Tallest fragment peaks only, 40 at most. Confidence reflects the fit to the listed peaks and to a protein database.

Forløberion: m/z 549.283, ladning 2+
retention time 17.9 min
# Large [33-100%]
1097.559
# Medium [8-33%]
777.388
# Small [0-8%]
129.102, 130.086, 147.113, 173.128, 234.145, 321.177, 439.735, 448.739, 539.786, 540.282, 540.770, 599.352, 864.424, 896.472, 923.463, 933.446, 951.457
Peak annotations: 147.113 (y1); 234.145 (y2); 321.177 (y3); 777.388 (b6); 864.424 (b7); 951.457 (b8); 129.102 (y1-H2O); 130.086 (y1-NH3); 933.446 (b8-H2O); 923.463 (a8); 540.282 (p-H2O 2+); 540.770 (p-NH3 2+); 1097.559 (p)
Candidate sequences: {"RTQYIDSSK": 0.90}
Modifications: none
Chemical formula: C46H76N14O17
Calculated monoisotopic mass: 1096.5513 Da
Matched intensity: 91%
Cleavages seen: 3 of 8
Protein's organism: Homo sapiens
Neutral mass: 1096.551 Da

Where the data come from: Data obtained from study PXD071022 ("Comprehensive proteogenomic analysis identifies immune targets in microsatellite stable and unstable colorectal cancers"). Organism: Homo sapiens. Conditions of this sample: material: primary tumor tissue (colon); clinical group: gastrointestinal stromal tumor; extract: HLA class I peptides (W6/32 immunoprecipitation). Take into account that no protease digestion was applied to these peptides. Run on Orbitrap Ascend.